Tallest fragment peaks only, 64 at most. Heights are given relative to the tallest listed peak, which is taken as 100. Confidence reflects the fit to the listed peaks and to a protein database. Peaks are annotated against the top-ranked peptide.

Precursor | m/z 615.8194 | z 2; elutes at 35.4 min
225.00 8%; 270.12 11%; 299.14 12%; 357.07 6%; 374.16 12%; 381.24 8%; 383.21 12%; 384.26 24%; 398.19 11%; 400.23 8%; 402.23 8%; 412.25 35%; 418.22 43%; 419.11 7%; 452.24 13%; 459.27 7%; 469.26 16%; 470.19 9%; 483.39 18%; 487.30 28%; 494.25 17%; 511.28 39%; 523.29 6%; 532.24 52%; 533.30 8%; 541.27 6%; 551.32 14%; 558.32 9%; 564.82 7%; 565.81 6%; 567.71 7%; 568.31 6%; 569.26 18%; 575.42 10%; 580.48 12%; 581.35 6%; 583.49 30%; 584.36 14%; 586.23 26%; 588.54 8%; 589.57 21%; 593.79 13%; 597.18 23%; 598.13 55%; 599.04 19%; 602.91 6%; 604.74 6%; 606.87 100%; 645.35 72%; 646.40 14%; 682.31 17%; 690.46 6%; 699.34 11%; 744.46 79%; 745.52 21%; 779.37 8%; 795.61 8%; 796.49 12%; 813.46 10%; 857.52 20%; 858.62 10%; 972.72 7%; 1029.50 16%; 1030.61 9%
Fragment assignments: 357.07 b4-NH3, 374.16 b4, 400.23 y4-H2O, 418.22 y4, 419.11 y4 M+1, 459.27 a5, 469.26 b5-H2O, 487.30 b5, 532.24 y5, 533.30 y5 M+1, 558.32 a6, 568.31 b6-H2O, 569.26 b6-NH3, 586.23 b6, 606.87 precursor-H2O++, 645.35 y6, 646.40 y6 M+1, 682.31 b7-NH3, 699.34 b7, 744.46 y7, 745.52 y7 M+1, 813.46 b8, 857.52 y8, 858.62 y8 M+1, 1029.50 y10, 1030.61 y10 M+1
Top hit: SNGDIVLNPSSK [confident, 99%]
Error: -0.8 ppm
Explained intensity: 54%
Bond coverage: 6 of 11
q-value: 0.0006
Neutral mass: 1229.624 Da
Residues the ladder does not order: S1-N2, G3-D4, P9-K12

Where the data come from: The origin of the sample is Clostridioides difficile 050-P50-2011. The study examines how Clostridioides difficile adapts to iron limitation and what role the ferric uptake regulator Fur plays, using transcriptomics, proteomics and metabolomics. Wild type and a fur mutant were grown in minimal medium with low (0.2 µM) or high (15 µM) iron and harvested in exponential phase. Conditions of this sample: material: cells (cytoplasmic proteome); genotype: wild type; treatment: high iron; dose: 15 µM iron; time: exponential growth phase; medium: Clostridium difficile minimal medium (CDMM). The digesting enzyme was trypsin. The mass spectrometer used was LTQ Orbitrap Elite, with CID as the fragmentation method. Low-resolution MS/MS; allow 0.5 m/z on fragment masses.